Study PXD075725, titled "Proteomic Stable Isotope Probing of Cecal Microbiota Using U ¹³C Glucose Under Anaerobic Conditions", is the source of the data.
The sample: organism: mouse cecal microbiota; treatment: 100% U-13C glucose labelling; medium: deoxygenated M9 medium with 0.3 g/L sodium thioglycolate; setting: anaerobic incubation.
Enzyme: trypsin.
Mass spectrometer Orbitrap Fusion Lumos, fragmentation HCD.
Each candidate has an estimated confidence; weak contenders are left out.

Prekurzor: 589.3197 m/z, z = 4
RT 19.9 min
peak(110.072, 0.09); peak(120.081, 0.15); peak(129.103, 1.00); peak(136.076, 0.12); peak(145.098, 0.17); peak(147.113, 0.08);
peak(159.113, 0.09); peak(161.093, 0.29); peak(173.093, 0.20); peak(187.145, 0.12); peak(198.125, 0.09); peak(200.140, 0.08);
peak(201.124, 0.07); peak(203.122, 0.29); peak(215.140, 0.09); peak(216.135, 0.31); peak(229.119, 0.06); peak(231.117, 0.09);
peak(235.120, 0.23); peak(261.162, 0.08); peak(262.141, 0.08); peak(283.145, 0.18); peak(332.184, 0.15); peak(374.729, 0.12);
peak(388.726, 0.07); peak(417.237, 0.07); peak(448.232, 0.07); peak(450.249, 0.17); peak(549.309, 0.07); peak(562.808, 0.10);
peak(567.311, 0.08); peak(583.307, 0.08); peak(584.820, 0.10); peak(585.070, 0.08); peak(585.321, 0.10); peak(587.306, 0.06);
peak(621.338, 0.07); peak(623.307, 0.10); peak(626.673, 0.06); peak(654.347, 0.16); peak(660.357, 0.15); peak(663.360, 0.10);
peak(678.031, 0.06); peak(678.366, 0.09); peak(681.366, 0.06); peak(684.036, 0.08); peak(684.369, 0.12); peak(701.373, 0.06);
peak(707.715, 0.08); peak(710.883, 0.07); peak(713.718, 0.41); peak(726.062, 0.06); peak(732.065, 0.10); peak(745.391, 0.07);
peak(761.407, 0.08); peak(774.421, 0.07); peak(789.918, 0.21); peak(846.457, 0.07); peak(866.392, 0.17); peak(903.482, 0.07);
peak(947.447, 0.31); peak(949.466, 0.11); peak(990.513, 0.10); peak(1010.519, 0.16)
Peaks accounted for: 161.09 (y2); 262.14 (y3); 654.35 (y13++); 710.88 (y14++); 761.41 (y15++); 789.92 (y16++); 846.46 (y17++); 903.48 (y18++); 681.37 (y20+++); 713.72 (y21+++); 216.14 (b2); 450.25 (b4); 663.36 (b6); 332.18 (b6++); 388.73 (b7++); 417.24 (b8++); 621.34 (b12++); 732.07 (b21+++); 198.13 (b2-H2O); 584.82 (parent-H2O++++); 585.07 (parent-NH3++++); 448.23 (internal PHVN); 110.07 (imm. H); 585.32 (parent-NH3++++ M+1)
Hits:
* SKPHVNIGTIGHVDHGKTTLTAA - 99%
Chemical formula: C102H168N32O32 | Theoretical neutral mass: 2353.2502 Da | Mass error: -0.2 ppm | Bonds covered: 12 of 22